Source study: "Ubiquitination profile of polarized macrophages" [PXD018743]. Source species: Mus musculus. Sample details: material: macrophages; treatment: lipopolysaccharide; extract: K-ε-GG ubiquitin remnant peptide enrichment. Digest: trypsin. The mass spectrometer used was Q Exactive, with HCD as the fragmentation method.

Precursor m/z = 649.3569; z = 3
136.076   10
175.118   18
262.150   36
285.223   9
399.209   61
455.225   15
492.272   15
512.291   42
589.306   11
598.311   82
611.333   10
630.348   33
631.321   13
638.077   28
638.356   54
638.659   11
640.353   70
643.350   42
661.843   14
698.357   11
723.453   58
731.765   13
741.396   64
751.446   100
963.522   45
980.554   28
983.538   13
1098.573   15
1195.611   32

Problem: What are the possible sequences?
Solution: LPRPSSLPDK(gg)TQLHSR (99%)

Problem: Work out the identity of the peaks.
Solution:
- y1, 175.118
- y2, 262.150
- y3, 399.209
- int PDK(gg), 455.225
- y7^2, 492.272
- y4, 512.291
- y9-H2O^2, 589.306
- y9^2, 598.311
- b6, 638.356
- y5, 640.353
- parent-H2O^3, 643.350
- y11^2, 698.357
- a7, 723.453
- y6, 741.396
- b7, 751.446
- b9, 963.522
- y7, 983.538
- y8, 1098.573
- y9, 1195.611

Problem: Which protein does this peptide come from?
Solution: Fermitin family homolog 3 (Fermt3, Q8K1B8), residues 213 to 228.

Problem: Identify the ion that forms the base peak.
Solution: The ion b7 gives the peak at m/z 751.446; it corresponds to the first 7 residues (LPRPSSL), charge 1+.

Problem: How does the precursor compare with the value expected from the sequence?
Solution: Since the calculated m/z is 649.3571, the error works out to -0.2 ppm.